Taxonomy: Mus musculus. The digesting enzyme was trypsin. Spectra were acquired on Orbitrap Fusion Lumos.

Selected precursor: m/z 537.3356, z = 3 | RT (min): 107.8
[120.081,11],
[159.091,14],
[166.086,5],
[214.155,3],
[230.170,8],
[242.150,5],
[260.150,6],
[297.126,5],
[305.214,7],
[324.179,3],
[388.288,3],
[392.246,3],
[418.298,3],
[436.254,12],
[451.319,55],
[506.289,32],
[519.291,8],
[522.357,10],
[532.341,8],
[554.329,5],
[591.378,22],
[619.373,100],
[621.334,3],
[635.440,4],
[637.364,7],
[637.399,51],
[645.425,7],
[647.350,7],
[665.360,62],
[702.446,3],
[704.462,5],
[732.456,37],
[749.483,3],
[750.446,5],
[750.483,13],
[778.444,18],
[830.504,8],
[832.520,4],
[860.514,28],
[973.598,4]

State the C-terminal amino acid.
K = lysine.

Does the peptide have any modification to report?
Yes, the peptide is modified: a TMTpro tag on the N-terminus and a TMTpro tag on K9.

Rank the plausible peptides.
(tmtpro)-SGGLLQLWK(tmtpro) (prob. 99%)

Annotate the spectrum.
imm W at 159.091 | internal-LQ-CO at 214.155 | internal-LQ at 242.150 | tag ion at 305.214 | b1 at 392.246 | y1 at 451.319 | b3 at 506.289 | a4 at 591.378 | b4 at 619.373 | y2 at 637.399 | a5 at 704.462 | b5 at 732.456 | y3 at 750.483 | a6 at 832.520 | b6 at 860.514 | b7 at 973.598

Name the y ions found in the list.
y1, y2 and y3.